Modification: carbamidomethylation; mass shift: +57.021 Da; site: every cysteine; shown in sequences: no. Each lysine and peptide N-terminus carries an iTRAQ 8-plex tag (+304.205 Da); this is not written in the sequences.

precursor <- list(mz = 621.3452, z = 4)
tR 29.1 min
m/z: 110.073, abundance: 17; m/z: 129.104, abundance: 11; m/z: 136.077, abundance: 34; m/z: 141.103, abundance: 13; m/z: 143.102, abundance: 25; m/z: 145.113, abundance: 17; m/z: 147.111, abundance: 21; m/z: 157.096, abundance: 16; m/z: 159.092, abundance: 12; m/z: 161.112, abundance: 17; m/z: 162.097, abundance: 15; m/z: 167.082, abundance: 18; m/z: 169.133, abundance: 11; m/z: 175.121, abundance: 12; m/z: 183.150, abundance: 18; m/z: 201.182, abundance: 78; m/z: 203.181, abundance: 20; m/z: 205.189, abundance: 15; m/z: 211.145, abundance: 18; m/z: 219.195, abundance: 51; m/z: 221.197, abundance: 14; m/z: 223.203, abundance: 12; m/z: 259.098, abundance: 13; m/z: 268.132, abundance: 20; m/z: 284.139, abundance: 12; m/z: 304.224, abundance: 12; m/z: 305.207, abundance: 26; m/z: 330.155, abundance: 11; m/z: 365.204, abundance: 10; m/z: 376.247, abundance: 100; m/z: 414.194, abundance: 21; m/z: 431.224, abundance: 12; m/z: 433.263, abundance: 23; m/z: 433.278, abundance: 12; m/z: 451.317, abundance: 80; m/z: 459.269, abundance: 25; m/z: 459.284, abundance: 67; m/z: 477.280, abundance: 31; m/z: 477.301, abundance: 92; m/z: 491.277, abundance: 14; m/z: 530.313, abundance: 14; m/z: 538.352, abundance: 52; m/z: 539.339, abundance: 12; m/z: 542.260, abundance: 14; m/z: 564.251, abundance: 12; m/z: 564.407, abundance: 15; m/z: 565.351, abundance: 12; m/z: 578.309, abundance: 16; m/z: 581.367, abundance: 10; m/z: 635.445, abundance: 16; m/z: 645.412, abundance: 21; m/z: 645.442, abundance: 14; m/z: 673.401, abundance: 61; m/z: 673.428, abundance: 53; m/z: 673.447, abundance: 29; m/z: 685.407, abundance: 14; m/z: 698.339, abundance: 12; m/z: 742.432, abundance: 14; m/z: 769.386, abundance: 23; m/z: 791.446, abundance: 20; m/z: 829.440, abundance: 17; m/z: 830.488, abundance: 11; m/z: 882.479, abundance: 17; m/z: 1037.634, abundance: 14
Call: ATPVPSTQQGVALVSGFSK
Confidence: fairly high, 90%
Also possible: none close
PTMs: only the fixed ones; Monoisotopic mass: 2481.4052 Da; Precursor mass error: -21.5 ppm; Cleavages seen: 7 of 18; Neutral mass: 2481.352 Da
Annotation: 376.247 b1 | 451.317 y1 | 459.284 b2-H2O | 477.301 b2 | 538.352 y2 | 542.260 int(PSTQQ) | 673.428 b4 | 685.407 y3 | 742.432 y4

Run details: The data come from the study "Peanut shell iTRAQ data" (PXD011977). Taxon: Arachis hypogaea. Sample conditions: run type: fraction series; material: shell; extract: high-pH reversed-phase peptide fraction; itraq channels: mixed treatment conditions. The digest was prepared with trypsin. MS instrument: TripleTOF 5600.